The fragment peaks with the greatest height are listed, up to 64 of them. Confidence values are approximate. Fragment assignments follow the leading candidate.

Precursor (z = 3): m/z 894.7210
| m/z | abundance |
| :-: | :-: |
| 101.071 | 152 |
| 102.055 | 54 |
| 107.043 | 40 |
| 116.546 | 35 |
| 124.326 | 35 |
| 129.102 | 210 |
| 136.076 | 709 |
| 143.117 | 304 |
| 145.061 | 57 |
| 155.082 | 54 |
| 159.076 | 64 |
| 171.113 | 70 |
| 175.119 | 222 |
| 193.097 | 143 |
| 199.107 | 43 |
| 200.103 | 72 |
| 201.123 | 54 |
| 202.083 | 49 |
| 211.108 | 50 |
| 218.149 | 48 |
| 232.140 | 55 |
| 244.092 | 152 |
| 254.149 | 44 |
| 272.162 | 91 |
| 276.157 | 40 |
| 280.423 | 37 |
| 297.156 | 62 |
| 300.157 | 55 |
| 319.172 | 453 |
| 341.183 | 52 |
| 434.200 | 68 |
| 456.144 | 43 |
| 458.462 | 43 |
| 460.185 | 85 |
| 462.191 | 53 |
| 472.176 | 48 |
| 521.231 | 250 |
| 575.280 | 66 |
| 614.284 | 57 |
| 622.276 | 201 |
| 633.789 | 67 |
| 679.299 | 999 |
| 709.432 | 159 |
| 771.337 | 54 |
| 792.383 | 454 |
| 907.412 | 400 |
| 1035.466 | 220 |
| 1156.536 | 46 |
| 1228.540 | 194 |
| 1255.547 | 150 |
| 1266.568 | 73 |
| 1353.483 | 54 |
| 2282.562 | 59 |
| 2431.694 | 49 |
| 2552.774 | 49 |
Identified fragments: 175.119 (y(1)); 232.140 (y(2)); 319.172 (y(3)); 434.200 (y(4)); 521.231 (y(5)); 622.276 (y(6)); 679.299 (y(7)); 792.383 (y(8)); 907.412 (y(9)); 1035.466 (y(10)); 1255.547 (y(12)); 171.113 (b(2)); 272.162 (b(3)); 254.149 (b(3)-H2O); 575.280 (b(6)-H2O); 143.117 (a(2)); 145.061 (internal GS); 159.076 (internal GT); 202.083 (internal GSG); 244.092 (internal QD); 101.071 (Q immonium); 136.076 (Y immonium)
Top hit: IGTASYGSGSGGSSGGGSGYQDLGTSDSGR, probability 90%
PTMs: none; Molecular formula: C106H164N34O48; Monoisotopic mass: 2681.1437 Da; Error: -1.0 ppm; Backbone bonds with an ion: 13 of 29; Protein match: Leucine zipper putative tumor suppressor 3 (LZTS3, O60299); Location: 251-280; Taxon: Homo sapiens; Measured neutral mass: 2681.141 Da; Residues whose order the peaks leave open: I1-G2, A4-S18, G19-Y20

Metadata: The sample analysed here came from Homo sapiens. Protease for the digest: trypsin. Tandem mass spectra were obtained by HCD.